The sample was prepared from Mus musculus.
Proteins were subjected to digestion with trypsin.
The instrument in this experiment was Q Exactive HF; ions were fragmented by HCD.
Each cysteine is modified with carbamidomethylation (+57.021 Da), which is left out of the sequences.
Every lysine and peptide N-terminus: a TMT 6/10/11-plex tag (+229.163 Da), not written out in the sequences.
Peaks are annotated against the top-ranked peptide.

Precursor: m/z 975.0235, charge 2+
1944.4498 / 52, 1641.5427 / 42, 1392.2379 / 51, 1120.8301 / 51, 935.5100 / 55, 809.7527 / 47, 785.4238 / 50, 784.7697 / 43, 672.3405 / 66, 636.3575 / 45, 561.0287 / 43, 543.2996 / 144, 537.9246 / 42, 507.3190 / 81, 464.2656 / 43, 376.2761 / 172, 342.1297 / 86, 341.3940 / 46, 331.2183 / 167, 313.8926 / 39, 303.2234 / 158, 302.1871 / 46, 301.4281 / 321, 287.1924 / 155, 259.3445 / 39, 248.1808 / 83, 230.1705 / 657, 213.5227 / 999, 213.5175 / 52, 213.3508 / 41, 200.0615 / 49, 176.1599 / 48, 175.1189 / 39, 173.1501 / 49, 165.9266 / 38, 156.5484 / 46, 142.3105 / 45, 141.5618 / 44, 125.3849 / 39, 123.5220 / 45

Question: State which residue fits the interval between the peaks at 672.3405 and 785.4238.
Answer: That is a gap of 113.0833, so it matches leucine or isoleucine (L/I) (residue mass 113.0841).

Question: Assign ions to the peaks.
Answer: 376.28 (y1) | 507.32 (y2) | 636.36 (y3) | 935.51 (y6) | 331.22 (b1) | 543.30 (b3) | 672.34 (b4) | 785.42 (b5) | 303.22 (a1) | 342.13 (internal PDE) | 230.17 (cleaved tag)

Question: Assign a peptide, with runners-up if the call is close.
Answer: TPDELQTAVEEMK (near certain, 99%)